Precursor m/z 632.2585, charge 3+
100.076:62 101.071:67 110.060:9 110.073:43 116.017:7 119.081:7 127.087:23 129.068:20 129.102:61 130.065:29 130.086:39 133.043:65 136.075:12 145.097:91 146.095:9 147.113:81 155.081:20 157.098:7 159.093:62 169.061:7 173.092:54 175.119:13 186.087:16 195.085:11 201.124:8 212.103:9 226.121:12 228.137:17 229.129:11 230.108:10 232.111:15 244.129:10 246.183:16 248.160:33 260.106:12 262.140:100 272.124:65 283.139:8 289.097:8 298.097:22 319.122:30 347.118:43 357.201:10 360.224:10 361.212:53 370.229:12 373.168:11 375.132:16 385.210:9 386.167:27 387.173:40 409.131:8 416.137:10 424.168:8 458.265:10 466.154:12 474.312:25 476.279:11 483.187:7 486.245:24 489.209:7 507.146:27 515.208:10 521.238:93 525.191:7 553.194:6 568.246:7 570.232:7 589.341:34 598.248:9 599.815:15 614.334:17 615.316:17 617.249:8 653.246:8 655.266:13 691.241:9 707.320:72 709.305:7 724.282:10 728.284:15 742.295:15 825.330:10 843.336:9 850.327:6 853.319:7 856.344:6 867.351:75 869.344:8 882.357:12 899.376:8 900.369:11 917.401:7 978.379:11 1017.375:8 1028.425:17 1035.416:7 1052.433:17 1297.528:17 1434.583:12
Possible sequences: {"ATQC(cam)HGSTGQC(cam)WC(cam)VDK": "99%"}
Modified residues: carbamidomethylation on C4, carbamidomethylation on C11 and carbamidomethylation on C13
Mass error: -1.0 ppm
Matched intensity: 63%
Bond coverage: 13 of 15
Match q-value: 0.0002
From protein: Testican-1 (Spock1, A0A8I6A6U2)
Residues the ladder does not order: A1-T2, Q3-C4
Labelled peaks:
147.113 y1
262.140 y2
361.212 y3
521.238 y4
707.320 y5
867.351 y6
1052.433 y8
1297.528 y11
1434.583 y12
173.092 b2
598.248 b5
655.266 b6
742.295 b7
843.336 b8
900.369 b9
1028.425 b10
129.102 y1-H2O
130.086 y1-NH3
244.129 y2-H2O
850.327 y6-NH3
978.379 y7-NH3
489.209 y7-H2O^2+
1035.416 y8-NH3
568.246 y9-H2O^2+
853.319 y14-NH3^2+
155.081 b2-H2O
283.139 b3-H2O
724.282 b7-H2O
825.330 b8-H2O
882.357 b9-H2O
145.097 a2
186.087 int GQ
232.111 int C(cam)V-CO
260.106 int C(cam)V
289.097 int QC(cam)
298.097 int C(cam)H
319.122 int C(cam)W-CO
347.118 int C(cam)W
375.132 int C(cam)VD
507.146 int C(cam)WC(cam)
101.071 immonium Q
110.073 immonium H
133.043 immonium C(cam)
159.093 immonium W

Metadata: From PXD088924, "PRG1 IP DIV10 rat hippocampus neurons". The sample was sourced from Rattus norvegicus. The sample: material: primary hippocampal neurons, immunoprecipitate; time: 10 days in vitro. Protein digestion was performed with trypsin. Instrument for these spectra: Q Exactive HF-X. Fragments with a clear isotope pattern were recalculated as singly charged ions.